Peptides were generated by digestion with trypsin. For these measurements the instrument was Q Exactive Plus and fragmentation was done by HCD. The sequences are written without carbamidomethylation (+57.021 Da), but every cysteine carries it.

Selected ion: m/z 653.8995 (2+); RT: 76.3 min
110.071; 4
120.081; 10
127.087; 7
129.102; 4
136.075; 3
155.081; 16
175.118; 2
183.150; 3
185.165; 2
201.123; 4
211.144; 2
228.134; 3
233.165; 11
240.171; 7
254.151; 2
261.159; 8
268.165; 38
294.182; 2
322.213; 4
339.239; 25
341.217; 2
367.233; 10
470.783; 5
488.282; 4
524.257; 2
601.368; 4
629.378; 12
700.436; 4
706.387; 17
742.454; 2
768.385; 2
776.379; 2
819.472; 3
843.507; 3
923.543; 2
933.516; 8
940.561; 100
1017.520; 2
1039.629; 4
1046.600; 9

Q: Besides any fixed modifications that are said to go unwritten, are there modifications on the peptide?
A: No, none to report.

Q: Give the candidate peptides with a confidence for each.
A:
- GPLVPTLPFPLR (confident)

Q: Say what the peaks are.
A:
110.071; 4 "?"
120.081; 10 "imm(F)"
127.087; 7 "a2"
129.102; 4 "?"
136.075; 3 "?"
155.081; 16 "b2"
175.118; 2 "y1"
183.150; 3 "internal-PL-CO"
185.165; 2 "?"
201.123; 4 "?"
211.144; 2 "internal-PL"
228.134; 3 "?"
233.165; 11 "?"
240.171; 7 "a3"
254.151; 2 "?"
261.159; 8 "?"
268.165; 38 "b3"
294.182; 2 "?"
322.213; 4 "?"
339.239; 25 "a4"
341.217; 2 "?"
367.233; 10 "b4"
470.783; 5 "y8(2+)"
488.282; 4 "?"
524.257; 2 "?"
601.368; 4 "?"
629.378; 12 "y5"
700.436; 4 "?"
706.387; 17 "?"
742.454; 2 "y6"
768.385; 2 "?"
776.379; 2 "?"
819.472; 3 "?"
843.507; 3 "y7"
923.543; 2 "?"
933.516; 8 "?"
940.561; 100 "y8"
1017.520; 2 "?"
1039.629; 4 "y9"
1046.600; 9 "?"

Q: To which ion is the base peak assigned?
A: m/z 940.561 represents y8, namely the last 8 residues (PTLPFPLR), charge 1+.

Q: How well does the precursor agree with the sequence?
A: The mass error is +2.7 ppm, as the calculated m/z is 653.8977.

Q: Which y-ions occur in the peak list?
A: y1, y5, y6, y7, y8 and y9.

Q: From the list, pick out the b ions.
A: b2, b3 and b4.